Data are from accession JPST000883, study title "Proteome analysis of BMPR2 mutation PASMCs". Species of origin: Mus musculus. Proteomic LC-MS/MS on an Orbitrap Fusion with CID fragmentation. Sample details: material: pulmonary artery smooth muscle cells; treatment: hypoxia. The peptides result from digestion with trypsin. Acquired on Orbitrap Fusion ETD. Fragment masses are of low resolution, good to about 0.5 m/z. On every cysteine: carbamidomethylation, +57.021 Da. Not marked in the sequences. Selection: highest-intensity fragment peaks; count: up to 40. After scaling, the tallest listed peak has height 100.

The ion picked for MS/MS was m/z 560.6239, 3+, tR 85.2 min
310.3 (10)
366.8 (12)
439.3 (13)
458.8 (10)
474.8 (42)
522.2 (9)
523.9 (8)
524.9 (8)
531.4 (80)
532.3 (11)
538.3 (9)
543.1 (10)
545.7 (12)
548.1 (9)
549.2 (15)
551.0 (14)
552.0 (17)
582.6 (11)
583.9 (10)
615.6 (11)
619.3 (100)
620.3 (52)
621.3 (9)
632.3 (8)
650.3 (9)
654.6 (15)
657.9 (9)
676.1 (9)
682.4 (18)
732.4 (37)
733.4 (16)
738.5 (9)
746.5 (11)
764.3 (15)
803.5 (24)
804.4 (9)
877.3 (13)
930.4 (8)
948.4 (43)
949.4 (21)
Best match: TSISDMELALPDFLK
Match probability: 90%
Mods: none
Molecular formula: C75H122N16O25S
Monoisotopic mass: 1678.8488 Da
Explained intensity: 68%
Cleavages seen: 6 of 14
Protein match: Cartilage-associated protein (Crtap, Q9CYD3)
Position in protein: 223-237
Observed mass: 1678.850 Da
Assignments: 619.3 y5, 531.4 b10(2+), 620.3 y5 M+1, 948.4 b9, 474.8 b9(2+), 732.4 y6, 803.5 y7, 949.4 b9 M+1, 733.4 y6 M+1, 764.3 b7, 439.3 b8(2+), 366.8 y6(2+), 746.5 y13(2+), 458.8 y8(2+), 310.3 y5(2+), 804.4 y7 M+1, 522.2 y4, 930.4 b9-H2O